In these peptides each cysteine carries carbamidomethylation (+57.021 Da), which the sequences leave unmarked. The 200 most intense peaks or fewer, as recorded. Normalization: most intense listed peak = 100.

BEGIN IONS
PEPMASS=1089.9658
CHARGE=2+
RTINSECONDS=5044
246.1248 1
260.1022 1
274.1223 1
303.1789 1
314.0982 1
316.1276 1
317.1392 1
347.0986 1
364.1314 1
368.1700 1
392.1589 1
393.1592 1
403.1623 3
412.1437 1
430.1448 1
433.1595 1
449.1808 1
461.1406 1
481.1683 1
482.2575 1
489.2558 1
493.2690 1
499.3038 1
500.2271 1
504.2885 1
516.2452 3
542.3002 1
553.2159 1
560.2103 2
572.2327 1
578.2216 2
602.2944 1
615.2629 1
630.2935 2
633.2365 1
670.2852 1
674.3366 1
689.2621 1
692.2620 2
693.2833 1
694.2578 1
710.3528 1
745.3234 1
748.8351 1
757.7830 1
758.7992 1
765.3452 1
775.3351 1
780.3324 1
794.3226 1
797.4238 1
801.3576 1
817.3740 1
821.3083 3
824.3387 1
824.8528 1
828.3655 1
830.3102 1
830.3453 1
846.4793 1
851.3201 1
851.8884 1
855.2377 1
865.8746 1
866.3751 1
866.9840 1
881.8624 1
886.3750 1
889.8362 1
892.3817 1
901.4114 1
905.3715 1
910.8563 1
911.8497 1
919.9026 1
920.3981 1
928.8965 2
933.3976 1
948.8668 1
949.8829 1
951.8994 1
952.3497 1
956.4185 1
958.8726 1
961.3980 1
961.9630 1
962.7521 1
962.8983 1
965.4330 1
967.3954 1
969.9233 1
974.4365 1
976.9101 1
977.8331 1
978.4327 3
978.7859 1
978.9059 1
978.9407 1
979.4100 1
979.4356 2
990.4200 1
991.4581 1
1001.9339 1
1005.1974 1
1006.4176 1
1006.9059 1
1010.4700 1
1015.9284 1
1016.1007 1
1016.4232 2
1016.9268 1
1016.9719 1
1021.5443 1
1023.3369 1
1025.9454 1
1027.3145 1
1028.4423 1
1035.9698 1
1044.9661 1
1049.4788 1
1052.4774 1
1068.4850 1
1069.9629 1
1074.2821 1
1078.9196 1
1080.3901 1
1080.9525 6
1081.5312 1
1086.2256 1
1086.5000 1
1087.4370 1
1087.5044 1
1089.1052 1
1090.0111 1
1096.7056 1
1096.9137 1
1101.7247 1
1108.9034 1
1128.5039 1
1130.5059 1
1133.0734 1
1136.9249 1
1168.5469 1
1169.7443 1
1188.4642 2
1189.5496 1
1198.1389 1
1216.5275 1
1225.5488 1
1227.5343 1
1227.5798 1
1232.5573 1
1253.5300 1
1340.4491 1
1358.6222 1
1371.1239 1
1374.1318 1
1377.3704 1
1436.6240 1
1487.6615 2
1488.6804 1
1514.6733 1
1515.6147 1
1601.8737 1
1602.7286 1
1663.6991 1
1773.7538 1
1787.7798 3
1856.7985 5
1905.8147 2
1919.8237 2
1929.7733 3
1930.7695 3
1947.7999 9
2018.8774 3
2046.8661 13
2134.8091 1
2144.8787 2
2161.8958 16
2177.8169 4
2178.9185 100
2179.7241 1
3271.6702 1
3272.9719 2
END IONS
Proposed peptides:
- CLEINDFVHVMENEGCVN 99%
Mods: only the fixed ones | Mass error: -0.4 ppm | Bonds covered: 17 of 17 | Observed mass: 2177.917 Da | Order not shown by the fragments: none
Fragment annotation: [(246.1248, "a2"), (274.1223, "b2"), (347.0986, "internal EGC"), (392.1589, "y3"), (403.1623, "b3"), (449.1808, "y4"), (461.1406, "internal NEGC"), (516.2452, "b4"), (560.2103, "y5-H2O"), (578.2216, "y5"), (602.2944, "a5"), (630.2935, "b5"), (692.2620, "y6"), (745.3234, "b6"), (775.3351, "y13(2+)"), (801.3576, "b13(2+)"), (821.3083, "y7"), (865.8746, "b14(2+)"), (866.3751, "b14(2+) iso1"), (892.3817, "b7"), (952.3497, "y8"), (974.4365, "b8-NH3"), (991.4581, "b8"), (1080.9525, "prec-H2O(2+)"), (1128.5039, "b9"), (1188.4642, "y10"), (1227.5798, "b10"), (1358.6222, "b11"), (1487.6615, "b12"), (1663.6991, "y14"), (1787.7798, "b15"), (1905.8147, "y16"), (1929.7733, "b16-H2O"), (1930.7695, "b16-H2O iso1"), (1947.7999, "b16"), (2018.8774, "y17"), (2046.8661, "b17"), (2178.9185, "prec")]

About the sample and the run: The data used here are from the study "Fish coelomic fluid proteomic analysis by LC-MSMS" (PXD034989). Proteins were subjected to digestion with trypsin. The measurements were made on timsTOF Pro.